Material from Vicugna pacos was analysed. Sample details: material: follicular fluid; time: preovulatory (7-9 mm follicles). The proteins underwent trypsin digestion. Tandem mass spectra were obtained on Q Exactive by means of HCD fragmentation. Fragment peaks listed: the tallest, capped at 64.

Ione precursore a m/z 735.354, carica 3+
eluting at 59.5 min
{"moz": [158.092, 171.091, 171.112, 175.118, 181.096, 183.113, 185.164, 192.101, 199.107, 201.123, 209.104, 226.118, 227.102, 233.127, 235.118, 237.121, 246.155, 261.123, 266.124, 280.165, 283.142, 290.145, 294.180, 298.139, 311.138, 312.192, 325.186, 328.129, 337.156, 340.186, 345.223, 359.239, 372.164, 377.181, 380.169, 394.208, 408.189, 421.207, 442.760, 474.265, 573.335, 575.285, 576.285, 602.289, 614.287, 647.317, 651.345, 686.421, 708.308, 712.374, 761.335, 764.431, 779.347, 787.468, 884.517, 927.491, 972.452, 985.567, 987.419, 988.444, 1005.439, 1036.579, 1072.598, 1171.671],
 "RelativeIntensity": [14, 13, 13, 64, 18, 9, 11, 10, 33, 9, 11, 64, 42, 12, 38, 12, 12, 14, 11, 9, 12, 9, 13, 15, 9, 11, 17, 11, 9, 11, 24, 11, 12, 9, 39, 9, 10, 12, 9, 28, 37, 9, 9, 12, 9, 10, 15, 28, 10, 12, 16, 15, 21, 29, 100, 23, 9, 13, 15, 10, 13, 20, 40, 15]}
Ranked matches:
1. HPYFYAPELLYYAHQ[+0.9840]YK: outside chance, 20%
2. HPYFYAPELLYYAHQYK at M+1: outside chance, 15%
3. other: favoured, 65%
Measured neutral mass: 2203.040 Da
Ion assignments, taking the likeliest candidate:
576.285,y4
647.317,y5
235.118,b2
708.308,b5
779.347,b6
1005.439,b8
421.207,y3-H2O
380.169,b3-H2O
761.335,b6-H2O
987.419,b8-H2O